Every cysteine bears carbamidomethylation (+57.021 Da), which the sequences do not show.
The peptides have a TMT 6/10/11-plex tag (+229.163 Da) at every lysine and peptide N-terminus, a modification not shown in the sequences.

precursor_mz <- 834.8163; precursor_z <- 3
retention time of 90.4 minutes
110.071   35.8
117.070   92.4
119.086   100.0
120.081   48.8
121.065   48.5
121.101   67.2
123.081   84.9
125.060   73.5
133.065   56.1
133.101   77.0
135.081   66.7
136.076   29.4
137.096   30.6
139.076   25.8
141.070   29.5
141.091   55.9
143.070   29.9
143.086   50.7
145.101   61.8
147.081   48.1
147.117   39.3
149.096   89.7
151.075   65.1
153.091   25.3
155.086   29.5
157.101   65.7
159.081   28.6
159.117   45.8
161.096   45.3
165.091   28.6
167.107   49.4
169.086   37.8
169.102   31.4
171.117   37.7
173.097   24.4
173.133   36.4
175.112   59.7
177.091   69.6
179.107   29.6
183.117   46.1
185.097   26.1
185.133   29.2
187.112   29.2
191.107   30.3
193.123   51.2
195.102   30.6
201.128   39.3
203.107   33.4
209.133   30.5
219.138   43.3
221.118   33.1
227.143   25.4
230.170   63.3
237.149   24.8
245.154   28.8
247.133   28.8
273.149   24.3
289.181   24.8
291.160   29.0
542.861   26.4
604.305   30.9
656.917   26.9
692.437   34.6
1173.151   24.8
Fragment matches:
604.305 → y6
542.861 → b6²⁺
656.917 → b8²⁺
692.437 → b9²⁺
230.170 → cleaved tag
Peptide call: AIEKLAVEALSSLDGDLSGR
Certainty: 60%
Also possible: something else (prob. 40%)
Measured neutral mass: 2501.427 Da

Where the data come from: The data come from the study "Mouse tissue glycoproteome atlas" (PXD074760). The sample material stems from Mus musculus. Sample details: strain: C57BL/6N; material: small intestine; extract: glycopeptide enriched (ZIC-HILIC); sex: 5 male and 5 female mice plus pooled reference in one TMT set. Proteolysis was carried out with trypsin. Spectra were acquired by HCD fragmentation; the instrument was Orbitrap Exploris 240.